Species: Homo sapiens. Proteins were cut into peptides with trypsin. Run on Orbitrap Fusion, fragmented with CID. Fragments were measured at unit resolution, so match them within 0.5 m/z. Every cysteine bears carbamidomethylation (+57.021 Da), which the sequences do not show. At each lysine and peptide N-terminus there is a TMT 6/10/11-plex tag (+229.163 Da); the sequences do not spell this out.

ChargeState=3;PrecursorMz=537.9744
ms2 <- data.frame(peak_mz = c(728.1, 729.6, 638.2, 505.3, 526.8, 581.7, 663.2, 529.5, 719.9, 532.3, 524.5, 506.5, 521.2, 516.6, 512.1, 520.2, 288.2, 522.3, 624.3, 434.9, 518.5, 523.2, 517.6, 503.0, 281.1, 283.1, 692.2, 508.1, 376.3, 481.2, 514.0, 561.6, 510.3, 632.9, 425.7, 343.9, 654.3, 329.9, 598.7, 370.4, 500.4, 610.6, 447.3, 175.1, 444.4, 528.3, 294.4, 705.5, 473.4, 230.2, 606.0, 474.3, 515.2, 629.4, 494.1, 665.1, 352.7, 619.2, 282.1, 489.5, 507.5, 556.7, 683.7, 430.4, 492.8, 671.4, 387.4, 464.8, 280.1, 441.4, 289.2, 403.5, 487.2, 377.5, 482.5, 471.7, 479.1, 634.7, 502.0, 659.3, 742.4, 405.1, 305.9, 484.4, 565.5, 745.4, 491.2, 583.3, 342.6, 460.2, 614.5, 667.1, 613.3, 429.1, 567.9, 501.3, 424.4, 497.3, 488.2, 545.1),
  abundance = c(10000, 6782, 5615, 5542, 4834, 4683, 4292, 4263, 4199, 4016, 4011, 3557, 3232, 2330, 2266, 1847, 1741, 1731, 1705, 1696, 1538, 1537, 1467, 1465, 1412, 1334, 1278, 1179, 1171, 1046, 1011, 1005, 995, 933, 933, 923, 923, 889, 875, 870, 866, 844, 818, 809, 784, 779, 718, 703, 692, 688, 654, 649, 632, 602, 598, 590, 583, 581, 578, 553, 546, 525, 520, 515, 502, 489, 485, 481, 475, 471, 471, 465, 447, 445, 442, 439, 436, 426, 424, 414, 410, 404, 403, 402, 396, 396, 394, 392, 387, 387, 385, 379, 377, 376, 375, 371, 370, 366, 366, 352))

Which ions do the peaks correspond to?
175.1: y1+ +R; 283.1: y4++ +NLY; 343.9: b2++ +KV; 524.5: b5++ +SNC; 581.7: b6++ +N; 638.2: b7++ +L; 719.9: b8++ +Y; 532.3: precursor-H2O+++

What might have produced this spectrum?
KVSNCNLYR
Posterior probability: 85%

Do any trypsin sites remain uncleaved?
1 left uncut: after K1.

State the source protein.
Endoribonuclease Dicer (DICER1, Q9UPY3), residues 1350 to 1358.

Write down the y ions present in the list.
y1 and y4.